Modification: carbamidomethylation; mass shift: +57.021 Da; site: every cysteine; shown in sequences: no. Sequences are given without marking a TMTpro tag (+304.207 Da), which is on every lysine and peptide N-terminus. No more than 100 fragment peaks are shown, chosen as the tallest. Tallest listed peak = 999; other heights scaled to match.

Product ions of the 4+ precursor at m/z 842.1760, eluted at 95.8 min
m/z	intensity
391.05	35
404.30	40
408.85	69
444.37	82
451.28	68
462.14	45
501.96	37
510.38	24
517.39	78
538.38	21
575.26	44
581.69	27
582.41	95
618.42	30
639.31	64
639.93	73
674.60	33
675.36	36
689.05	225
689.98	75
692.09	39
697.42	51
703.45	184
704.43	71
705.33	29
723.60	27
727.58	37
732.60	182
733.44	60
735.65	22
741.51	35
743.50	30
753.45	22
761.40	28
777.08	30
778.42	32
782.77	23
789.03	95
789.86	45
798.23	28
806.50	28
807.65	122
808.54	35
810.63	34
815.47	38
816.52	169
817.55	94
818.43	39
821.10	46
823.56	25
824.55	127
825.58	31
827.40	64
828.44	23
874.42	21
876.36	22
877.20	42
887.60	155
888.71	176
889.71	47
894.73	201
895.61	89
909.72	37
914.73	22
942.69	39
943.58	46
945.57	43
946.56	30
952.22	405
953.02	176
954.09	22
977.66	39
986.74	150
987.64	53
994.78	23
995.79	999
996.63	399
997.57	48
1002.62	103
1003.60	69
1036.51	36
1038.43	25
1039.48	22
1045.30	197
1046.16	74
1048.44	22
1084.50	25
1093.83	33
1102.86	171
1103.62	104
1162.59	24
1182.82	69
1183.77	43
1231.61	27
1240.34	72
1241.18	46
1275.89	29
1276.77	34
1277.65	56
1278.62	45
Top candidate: VLWLADCDVSDSSCSSLAATLLANHSLR
Reliability: 99%
Modifications: only the fixed ones | Molecular formula: C137[13C]7H234N38[15N]2O48S2 | Mass error: +1.0 ppm | Intensity explained: 53% | Source protein: Ribonuclease inhibitor (RNH1, P13489) | Protein positions: 374-401
Peaks accounted for:
mz,ion
995.79,y19++
952.22,y18++
689.05,b9++
894.73,y17++
1045.30,y20++
703.45,b3
732.60,b10++
888.71,y25+++
1102.86,y21++
816.52,b4
887.60,b5
986.74,y19-H2O++
807.65,y15++
1002.62,b6
789.03,y22+++
817.55,b4 isotope
444.37,b5++
517.39,b2
704.43,b3 isotope
1003.60,b6 isotope
1277.65,b8
697.42,y6
404.30,b1

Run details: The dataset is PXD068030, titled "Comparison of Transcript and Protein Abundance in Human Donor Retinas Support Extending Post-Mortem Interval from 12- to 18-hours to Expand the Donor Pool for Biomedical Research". The sample analysed here came from Homo sapiens. Experimental condition: material: retina (macular punch inferior to fovea); mixed in multiplex: post-mortem interval 12 h and 18 h, 7 donors; fraction: high pH fraction 32% acetonitrile. The protease here was trypsin. The measurements used Orbitrap Eclipse as the mass spectrometer and CID for fragmentation. Fragment masses are of low resolution, good to about 0.5 m/z.